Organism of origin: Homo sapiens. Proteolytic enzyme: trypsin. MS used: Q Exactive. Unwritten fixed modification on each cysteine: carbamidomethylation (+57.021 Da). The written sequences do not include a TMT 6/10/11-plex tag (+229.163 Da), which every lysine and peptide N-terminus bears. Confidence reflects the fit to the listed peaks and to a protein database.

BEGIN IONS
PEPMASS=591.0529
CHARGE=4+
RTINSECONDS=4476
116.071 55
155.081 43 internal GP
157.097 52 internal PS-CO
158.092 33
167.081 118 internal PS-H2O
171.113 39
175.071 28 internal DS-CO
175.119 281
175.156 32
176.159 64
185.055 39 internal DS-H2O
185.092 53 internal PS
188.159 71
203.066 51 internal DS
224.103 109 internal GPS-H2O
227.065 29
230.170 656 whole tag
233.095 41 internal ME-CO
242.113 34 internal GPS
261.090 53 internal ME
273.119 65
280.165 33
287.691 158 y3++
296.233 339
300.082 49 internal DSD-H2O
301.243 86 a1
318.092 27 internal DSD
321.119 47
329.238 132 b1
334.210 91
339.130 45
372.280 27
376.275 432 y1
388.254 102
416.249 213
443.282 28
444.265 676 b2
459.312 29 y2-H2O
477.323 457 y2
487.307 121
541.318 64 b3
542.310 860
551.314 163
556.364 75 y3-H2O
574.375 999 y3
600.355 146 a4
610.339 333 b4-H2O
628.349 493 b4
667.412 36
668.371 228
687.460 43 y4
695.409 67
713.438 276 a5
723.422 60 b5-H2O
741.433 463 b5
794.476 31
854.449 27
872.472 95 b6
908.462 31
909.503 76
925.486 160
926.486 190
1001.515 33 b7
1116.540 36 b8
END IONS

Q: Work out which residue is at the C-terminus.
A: K = lysine.

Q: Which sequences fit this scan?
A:
- VDPSLMEDSDDGPSLPTK (99%)

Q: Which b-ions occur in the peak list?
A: b1, b2, b3, b4, b5, b6, b7 and b8.